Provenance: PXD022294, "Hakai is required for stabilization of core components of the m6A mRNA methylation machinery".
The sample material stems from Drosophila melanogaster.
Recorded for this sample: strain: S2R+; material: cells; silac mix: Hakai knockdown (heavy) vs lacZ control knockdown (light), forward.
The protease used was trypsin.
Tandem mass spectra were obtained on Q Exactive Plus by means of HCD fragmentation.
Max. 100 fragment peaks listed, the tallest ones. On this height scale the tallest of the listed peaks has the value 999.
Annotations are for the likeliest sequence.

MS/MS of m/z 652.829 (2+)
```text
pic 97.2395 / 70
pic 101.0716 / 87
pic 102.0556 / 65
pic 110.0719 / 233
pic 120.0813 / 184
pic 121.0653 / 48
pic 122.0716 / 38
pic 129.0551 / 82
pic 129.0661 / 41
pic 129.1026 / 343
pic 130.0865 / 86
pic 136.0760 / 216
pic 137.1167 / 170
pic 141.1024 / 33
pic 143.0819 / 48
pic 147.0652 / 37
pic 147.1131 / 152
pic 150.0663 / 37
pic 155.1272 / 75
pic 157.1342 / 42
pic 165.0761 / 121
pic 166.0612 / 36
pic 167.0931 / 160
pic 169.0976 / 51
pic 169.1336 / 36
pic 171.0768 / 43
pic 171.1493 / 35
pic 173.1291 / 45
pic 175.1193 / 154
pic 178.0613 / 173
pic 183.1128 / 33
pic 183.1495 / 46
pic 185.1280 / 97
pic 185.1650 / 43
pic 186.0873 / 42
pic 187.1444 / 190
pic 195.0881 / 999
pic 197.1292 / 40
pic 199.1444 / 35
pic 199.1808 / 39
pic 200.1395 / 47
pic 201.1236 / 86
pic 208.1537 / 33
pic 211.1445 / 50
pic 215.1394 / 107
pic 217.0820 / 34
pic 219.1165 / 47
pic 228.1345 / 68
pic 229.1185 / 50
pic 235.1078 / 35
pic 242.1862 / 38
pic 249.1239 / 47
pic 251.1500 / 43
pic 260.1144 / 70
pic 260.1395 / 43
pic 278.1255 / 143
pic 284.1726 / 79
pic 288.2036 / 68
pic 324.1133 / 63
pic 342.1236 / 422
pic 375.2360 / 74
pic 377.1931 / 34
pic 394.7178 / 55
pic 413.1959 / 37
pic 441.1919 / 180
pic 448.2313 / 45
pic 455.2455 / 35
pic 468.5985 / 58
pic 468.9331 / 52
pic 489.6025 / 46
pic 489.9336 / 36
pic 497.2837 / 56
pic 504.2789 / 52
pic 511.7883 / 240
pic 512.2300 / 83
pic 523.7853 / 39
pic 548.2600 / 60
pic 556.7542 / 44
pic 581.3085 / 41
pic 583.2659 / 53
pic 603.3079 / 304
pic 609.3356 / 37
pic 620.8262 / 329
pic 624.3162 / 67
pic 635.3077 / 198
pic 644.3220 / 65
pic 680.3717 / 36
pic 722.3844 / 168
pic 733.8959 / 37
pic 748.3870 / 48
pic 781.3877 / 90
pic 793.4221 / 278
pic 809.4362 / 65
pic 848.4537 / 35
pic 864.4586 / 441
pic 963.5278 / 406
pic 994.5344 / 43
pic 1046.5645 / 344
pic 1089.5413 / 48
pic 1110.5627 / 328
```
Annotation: 175.1193 = y1 +R, 288.2036 = y2 +L, 375.2360 = y3 +S, 504.2789 = y4 +E, 722.3844 = y6 +AF, 793.4221 = y7 +A, 864.4586 = y8 +A, 963.5278 = y9 +V, 1110.5627 = y10 +M[+15.9949], 624.3162 = y11++ +H, 195.0881 = b2 +GH, 342.1236 = b3 +M[+15.9949], 441.1919 = b4 +V, 512.2300 = b5 +A, 583.2659 = b6 +A, 1046.5645 = y10-CH4SO, 278.1255 = b3-CH4SO, 324.1133 = b3-H2O, 377.1931 = b4-CH4SO, 448.2313 = b5-CH4SO, 167.0931 = a2, 413.1959 = a4, 620.8262 = precursor-CH4SO++, 143.0819 = int. AA, 173.1291 = int. SL-CO, 183.1128 = int. SL-H2O, 201.1236 = int. SL, 217.0820 = int. ES, 102.0556 = immonium E, 110.0719 = immonium H, 120.0813 = immonium F
Proposed sequence: GHM[+15.9949]VAAAFESLR, confident
Modifications: oxidation on M3; Formula: C56H89N17O17S; Calculated monoisotopic mass: 1303.6343 Da; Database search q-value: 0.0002; Source protein: GH07286p (Dmel\CG13850, Q9VD14); Taxon: Drosophila melanogaster; Precursor neutral mass: 1303.643 Da; Order not fixed by the main ion series: A7-F8